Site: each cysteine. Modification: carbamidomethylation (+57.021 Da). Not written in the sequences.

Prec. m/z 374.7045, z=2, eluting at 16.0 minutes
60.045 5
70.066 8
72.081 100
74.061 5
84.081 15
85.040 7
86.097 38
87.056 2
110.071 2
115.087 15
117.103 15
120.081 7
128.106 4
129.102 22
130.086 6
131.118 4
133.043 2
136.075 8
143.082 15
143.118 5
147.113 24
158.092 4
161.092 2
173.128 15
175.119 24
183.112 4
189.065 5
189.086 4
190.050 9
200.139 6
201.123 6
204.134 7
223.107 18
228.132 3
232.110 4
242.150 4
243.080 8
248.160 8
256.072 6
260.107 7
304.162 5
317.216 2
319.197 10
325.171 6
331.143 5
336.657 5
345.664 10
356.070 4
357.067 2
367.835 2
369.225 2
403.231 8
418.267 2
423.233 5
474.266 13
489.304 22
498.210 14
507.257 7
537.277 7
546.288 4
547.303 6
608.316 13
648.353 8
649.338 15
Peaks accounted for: {"72.08": "V immonium", "74.06": "T immonium", "84.08": "K-NH3 immonium", "86.10": "L/I immonium", "129.10": "y1-H2O", "130.09": "y1-NH3", "133.04": "C(cam) immonium", "147.11": "y1", "232.11": "a2", "242.15": "int GIA", "248.16": "y2", "260.11": "b2", "319.20": "y3", "325.17": "y6²⁺", "331.14": "int CGI", "489.30": "y5", "649.34": "y6"}
Best candidate: VCGIATK
Probability: 0.98
Modified residues: only the fixed ones | Formula: C31H57N9O10S | Theoretical neutral mass: 747.3949 Da | Mass error: -0.6 ppm | Explained intensity: 46% | Bonds covered: 5 of 6 | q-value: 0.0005

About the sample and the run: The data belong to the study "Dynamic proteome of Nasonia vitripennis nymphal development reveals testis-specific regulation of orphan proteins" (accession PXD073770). Source species: Nasonia vitripennis. The proteins were cleaved with trypsin. Instrument used: Q Exactive HF.